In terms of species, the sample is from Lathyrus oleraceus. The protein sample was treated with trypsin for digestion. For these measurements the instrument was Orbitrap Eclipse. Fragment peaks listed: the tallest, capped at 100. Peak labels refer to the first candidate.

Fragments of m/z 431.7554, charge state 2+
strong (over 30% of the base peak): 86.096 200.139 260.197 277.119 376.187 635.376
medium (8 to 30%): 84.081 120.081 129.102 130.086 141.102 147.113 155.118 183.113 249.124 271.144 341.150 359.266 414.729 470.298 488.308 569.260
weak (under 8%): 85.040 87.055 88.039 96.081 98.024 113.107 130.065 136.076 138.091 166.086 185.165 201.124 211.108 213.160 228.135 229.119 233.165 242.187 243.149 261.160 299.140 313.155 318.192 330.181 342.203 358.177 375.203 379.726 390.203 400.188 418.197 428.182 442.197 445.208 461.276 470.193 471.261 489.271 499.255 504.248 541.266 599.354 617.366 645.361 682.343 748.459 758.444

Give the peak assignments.
147.113  y1
260.197  y2
359.266  y3
488.308  y4
635.376  y5
318.192  y5++
748.459  y6
228.135  b2
375.203  b3
504.248  b4
129.102  y1-H2O
130.086  y1-NH3
242.187  y2-H2O
470.298  y4-H2O
617.366  y5-H2O
211.108  b2-NH3
358.177  b3-NH3
87.055  a1
200.139  a2
185.165  VI-CO internal
201.124  EV-CO internal
213.160  VI internal
229.119  EV internal
233.165  IF-CO internal
249.124  FE-CO internal
261.160  IF internal
277.119  FE internal
342.203  EVI internal
376.187  FEV internal
390.203  IFE internal
489.271  IFEV internal
84.081  K-NH3 immonium
86.096  L/I immonium
120.081  F immonium

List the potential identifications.
NIFEVIK
Reliability: 99%

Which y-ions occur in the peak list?
y1, y2, y3, y4, y5 and y6.